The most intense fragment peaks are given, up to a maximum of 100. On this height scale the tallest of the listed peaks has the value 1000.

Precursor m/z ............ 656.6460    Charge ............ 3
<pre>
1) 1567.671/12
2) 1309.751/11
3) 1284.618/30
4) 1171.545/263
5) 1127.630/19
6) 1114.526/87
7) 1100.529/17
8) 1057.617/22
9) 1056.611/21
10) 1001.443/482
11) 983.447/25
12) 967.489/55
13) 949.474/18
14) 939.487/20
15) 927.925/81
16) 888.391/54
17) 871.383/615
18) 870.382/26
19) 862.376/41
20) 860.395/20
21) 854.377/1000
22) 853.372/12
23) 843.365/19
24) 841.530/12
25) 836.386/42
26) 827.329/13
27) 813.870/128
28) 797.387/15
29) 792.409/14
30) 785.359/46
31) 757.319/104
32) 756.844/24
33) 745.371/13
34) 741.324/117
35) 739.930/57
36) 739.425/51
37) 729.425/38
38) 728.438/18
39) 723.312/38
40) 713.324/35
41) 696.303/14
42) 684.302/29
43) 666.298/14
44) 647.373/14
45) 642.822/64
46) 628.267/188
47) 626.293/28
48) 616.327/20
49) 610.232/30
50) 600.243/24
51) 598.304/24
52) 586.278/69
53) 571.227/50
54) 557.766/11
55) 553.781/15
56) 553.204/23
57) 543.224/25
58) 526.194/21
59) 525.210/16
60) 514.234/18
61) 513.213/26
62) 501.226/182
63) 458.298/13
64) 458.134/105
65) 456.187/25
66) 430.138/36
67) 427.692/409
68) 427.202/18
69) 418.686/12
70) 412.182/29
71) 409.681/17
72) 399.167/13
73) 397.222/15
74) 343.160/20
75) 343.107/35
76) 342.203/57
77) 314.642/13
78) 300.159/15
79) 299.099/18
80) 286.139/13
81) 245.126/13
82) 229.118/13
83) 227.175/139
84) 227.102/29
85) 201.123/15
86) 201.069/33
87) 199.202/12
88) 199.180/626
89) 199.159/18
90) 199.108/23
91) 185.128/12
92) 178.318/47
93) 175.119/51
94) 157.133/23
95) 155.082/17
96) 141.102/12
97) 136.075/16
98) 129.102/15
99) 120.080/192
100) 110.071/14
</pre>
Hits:
* LIDGGC[Nethylmaleimide]IGIFPEGGSHDR	firm, 99%
Modifications: N-ethylmaleimide on C6
Calculated mass: 1966.9207 Da
Precursor mass error: -2.3 ppm
Backbone bonds with an ion: 15 of 17
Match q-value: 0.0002
Observed mass: 1966.916 Da
Order not fixed by the main ion series: H16-D17
Peak labels:
| m/z | ion |
|---|---|
| 175.12 | y1 |
| 427.20 | y3 |
| 514.23 | y4 |
| 314.64 | y6^2 |
| 757.32 | y7 |
| 854.38 | y8 |
| 427.69 | y8^2 |
| 1001.44 | y9 |
| 501.23 | y9^2 |
| 1114.53 | y10 |
| 557.77 | y10^2 |
| 1171.55 | y11 |
| 586.28 | y11^2 |
| 1284.62 | y12 |
| 642.82 | y12^2 |
| 756.84 | y13^2 |
| 785.36 | y14^2 |
| 813.87 | y15^2 |
| 871.38 | y16^2 |
| 927.93 | y17^2 |
| 227.18 | b2 |
| 342.20 | b3 |
| 684.30 | b6 |
| 797.39 | b7 |
| 967.49 | b9 |
| 418.69 | y8-H2O^2 |
| 862.38 | y16-H2O^2 |
| 666.30 | b6-H2O |
| 836.39 | b8-H2O |
| 949.47 | b9-H2O |
| 199.18 | a2 |
| 199.11 | int PE-CO |
| 201.12 | int ID-CO |
| 227.10 | int PE |
| 229.12 | int ID |
| 245.13 | int FP |
| 286.14 | int IDG |
| 343.11 | int GGC[Nethylmaleimide] |
| 343.16 | int IDGG |
| 399.17 | int GC[Nethylmaleimide]I |
| 456.19 | int GGC[Nethylmaleimide]I |
| 458.13 | int DGGC[Nethylmaleimide] |
| 110.07 | Imm-H |
| 120.08 | Imm-F |

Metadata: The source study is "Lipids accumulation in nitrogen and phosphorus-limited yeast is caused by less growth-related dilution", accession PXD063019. The study covers Yarrowia lipolytica and Rhodotorula toruloides. Recorded for this sample: strain: IFO0880; material: cells; method: label-free data-dependent acquisition, Orbitrap Fusion Lumos. The proteins had been digested by trypsin. Fragmentation mode: HCD.